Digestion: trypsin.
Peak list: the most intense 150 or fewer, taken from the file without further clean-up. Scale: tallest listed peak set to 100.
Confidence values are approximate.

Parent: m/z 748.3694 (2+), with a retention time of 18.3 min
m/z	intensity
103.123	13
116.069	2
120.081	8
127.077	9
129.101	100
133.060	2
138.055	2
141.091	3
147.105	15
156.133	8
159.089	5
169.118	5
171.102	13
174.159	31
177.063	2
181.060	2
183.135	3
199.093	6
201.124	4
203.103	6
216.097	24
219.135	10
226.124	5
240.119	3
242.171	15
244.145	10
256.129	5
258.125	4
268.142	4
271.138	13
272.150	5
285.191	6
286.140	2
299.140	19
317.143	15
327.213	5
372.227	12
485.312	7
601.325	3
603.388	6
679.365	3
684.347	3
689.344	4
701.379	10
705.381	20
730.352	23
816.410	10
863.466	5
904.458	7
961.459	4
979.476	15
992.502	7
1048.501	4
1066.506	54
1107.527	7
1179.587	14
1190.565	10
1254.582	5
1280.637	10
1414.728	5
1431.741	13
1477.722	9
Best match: TNTISYDSELGPAK - 99%
Mods: none
Elemental formula: C64H102N16O25
Calculated monoisotopic mass: 1494.7202 Da
Precursor error: +2.7 ppm
Observed mass: 1494.724 Da
Order not shown by the fragments: T1-N2, S8-E9, G11-K14
What each peak is: 129.101 y1-H2O; 201.124 y2-NH3; 216.097 b2; 299.140 b3-H2O; 317.143 b3; 372.227 y4; 485.312 y5; 684.347 y7-NH3; 689.344 y13-NH3++; 701.379 y7; 816.410 y8; 961.459 y9-H2O; 979.476 y9; 1048.501 y10-H2O; 1066.506 y10; 1179.587 y11; 1280.637 y12